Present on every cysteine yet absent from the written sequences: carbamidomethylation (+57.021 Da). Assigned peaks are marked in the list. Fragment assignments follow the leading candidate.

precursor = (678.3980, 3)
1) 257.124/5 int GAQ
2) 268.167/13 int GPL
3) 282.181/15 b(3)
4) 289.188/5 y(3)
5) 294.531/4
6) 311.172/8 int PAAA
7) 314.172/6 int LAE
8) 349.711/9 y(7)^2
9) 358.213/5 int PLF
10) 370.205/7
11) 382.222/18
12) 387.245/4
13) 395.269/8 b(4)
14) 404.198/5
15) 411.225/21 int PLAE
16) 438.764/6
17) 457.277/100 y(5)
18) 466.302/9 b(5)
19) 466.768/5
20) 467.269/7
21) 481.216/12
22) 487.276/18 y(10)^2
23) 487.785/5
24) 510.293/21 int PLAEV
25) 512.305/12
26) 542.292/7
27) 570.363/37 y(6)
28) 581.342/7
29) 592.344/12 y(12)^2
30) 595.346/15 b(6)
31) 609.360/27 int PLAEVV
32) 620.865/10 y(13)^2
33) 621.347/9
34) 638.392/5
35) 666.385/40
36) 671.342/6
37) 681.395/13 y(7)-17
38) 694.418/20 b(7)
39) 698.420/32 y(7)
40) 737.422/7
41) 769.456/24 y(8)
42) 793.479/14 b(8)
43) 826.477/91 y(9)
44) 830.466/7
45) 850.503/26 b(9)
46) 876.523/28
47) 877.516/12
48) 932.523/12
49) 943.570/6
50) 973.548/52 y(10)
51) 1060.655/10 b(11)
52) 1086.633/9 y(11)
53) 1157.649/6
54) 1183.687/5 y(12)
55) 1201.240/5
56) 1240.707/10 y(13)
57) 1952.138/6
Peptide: LAPLAEVVGPLFGAQIPAAAK, probability 99%
Mods: none
Monoisotopic mass: 2032.1721 Da
Precursor error: +0.0 ppm
Share of listed intensity explained: 72%
Bond coverage: 15 of 20
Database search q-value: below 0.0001
Residues whose order the peaks leave open: L1-P3, P17-A18, A19-K21

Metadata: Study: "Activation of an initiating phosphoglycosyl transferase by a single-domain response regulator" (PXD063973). The sample was prepared from Myxococcus xanthus DK 1622. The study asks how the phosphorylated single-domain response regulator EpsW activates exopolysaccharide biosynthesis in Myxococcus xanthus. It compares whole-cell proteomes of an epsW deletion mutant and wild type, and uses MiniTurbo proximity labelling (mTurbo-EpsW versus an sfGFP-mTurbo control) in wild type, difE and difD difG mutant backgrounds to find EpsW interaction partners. The sample: strain: DK1622 background; material: cells. Protease: trypsin. Run on Orbitrap Exploris 480, fragmented with HCD.